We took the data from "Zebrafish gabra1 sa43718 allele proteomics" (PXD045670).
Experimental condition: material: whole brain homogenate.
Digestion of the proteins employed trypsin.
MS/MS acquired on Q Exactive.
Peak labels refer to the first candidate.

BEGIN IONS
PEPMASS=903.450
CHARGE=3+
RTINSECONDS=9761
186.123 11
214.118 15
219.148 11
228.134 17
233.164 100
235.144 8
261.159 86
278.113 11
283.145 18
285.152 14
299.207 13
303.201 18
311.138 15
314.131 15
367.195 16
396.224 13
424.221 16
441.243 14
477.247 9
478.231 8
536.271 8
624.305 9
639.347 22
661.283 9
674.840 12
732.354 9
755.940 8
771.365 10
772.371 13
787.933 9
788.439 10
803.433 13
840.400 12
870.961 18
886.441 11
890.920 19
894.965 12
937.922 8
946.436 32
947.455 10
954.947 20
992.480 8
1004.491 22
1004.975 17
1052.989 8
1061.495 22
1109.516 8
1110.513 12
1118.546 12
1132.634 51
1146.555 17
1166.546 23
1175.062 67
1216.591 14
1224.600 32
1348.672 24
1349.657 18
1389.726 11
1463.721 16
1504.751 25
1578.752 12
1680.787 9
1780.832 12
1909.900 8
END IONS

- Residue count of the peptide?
  The peptide has 24 residues.

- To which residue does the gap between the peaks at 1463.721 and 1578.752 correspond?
  A gap of 115.031 fits aspartate (D), residue mass 115.027.

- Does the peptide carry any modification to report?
  No reportable modification.

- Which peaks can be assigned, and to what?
  233.164 = a2, 261.159 = b2, 1175.062 = y21^2, 1224.600 = y22^2, 946.436 = y16-NH3^2, 1348.672 = y11, 1166.546 = y21-NH3^2, 1061.495 = y18^2, 1004.491 = y17^2, 954.947 = y16^2, 890.920 = y15^2, 1146.555 = y20^2, 228.134 = int LN, 367.195 = y3, 1463.721 = y12, 214.118 = int NV, 1578.752 = y13, 674.840 = y11^2, 1780.832 = y15, 840.400 = y14^2, 186.123 = y2-H2O, 771.365 = y6, 732.354 = y12^2, 624.305 = y5, 477.247 = y4-H2O, 1052.989 = y18-NH3^2, 1109.516 = y19-NH3^2, 478.231 = y4-NH3

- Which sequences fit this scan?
  LFVGGLNVQTTDDGLRNHFEQYGK - 99%